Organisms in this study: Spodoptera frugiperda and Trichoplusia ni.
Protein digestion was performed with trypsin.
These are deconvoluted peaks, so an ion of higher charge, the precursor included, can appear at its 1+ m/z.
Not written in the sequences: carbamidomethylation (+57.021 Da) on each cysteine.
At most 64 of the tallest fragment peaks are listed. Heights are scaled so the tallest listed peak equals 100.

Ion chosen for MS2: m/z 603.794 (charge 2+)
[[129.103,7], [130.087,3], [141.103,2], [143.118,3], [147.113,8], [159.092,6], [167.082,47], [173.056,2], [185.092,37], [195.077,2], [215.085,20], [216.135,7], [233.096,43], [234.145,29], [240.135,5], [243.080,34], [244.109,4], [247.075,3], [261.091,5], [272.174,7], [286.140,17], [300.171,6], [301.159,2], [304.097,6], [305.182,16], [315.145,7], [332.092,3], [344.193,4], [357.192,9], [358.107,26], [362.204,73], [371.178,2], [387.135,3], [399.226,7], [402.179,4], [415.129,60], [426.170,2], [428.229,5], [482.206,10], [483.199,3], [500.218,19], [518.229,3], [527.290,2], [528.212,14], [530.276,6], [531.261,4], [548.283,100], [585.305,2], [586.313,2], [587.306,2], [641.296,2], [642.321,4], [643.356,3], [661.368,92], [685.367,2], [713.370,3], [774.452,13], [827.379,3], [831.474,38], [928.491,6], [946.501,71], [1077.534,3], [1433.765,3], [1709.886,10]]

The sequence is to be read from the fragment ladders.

The precursor ion (m/z 603.794, charge 2+) has a neutral mass of 1205.573 Da.

y ions read from the C-terminal end; the starting point is water plus a proton (19.018):
y1 147.113: +128.095 = K
y2 234.145: +87.032 = S
y3 305.182: +71.037 = A
y4 362.204: +57.022 = G
y5 548.283: +186.079 = W
y6 661.368: +113.085 = L/I
y7 774.452: +113.084 = L/I
y8 831.474: +57.022 = G
y9 946.501: +115.027 = D
y10 1077.534: +131.033 = M
Last y -> MH+ (whole peptide): 129.05 = E

So the match is EMDGLLWGASK, and its mass works out to 1205.575 Da. The steps do not tell L from I, so the letters chosen there are not shown by the ladders.

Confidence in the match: 0.99
Assignments:
m/z 129.10: y1-H2O
m/z 130.09: y1-NH3
m/z 147.11: y1
m/z 159.09: immonium W
m/z 173.06: int(DG)
m/z 216.14: y2-H2O
m/z 233.10: a2
m/z 234.15: y2
m/z 243.08: b2-H2O
m/z 244.11: int(WG)
m/z 247.08: int(MD)
m/z 261.09: b2
m/z 272.17: int(LW-CO)
m/z 286.14: int(DGL)
m/z 300.17: int(LW)
m/z 304.10: int(MDG)
m/z 305.18: y3
m/z 315.15: int(WGA)
m/z 344.19: y4-H2O
m/z 357.19: int(LWG)
m/z 358.11: b3-H2O
m/z 362.20: y4
m/z 399.23: int(DGLL)
m/z 402.18: int(WGAS)
m/z 415.13: b4-H2O
m/z 428.23: int(LWGA)
m/z 528.21: b5-H2O
m/z 530.28: y5-H2O
m/z 531.26: y5-NH3
m/z 548.28: y5
m/z 641.30: b6-H2O
m/z 643.36: y6-H2O
m/z 661.37: y6
m/z 774.45: y7
m/z 827.38: b7-H2O
m/z 831.47: y8
m/z 928.49: y9-H2O
m/z 946.50: y9
m/z 1077.53: y10